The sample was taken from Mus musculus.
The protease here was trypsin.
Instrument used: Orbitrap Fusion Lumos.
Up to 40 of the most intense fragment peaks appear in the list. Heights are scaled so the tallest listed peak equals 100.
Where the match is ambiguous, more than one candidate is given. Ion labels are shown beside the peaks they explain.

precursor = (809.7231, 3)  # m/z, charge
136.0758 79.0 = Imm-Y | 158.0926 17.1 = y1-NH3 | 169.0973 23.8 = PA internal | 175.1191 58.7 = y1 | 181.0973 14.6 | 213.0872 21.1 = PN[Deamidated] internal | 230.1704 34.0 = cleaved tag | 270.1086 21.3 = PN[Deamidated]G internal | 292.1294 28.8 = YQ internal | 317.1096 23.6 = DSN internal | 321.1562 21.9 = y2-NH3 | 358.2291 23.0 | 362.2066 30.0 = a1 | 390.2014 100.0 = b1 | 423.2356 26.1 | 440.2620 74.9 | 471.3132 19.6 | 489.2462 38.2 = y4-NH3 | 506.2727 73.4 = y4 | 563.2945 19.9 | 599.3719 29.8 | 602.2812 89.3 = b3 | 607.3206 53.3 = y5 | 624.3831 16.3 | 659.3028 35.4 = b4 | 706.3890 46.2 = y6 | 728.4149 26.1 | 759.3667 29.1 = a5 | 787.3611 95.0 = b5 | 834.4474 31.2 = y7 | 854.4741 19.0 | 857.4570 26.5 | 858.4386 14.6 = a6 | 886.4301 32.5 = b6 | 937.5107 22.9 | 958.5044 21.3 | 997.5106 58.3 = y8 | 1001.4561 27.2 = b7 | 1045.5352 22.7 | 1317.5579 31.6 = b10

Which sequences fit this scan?
[TMT6plex]-C[Carbamidomethyl]PN[Deamidated]GQVDSNDIYQVTPAYR, 0.98

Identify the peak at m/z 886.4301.
Ion: b6. m/z: 886.4301. Corresponds to the first 6 residues (CPNGQV), charge 1+.

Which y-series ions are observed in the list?
y1, y4, y5, y6, y7 and y8.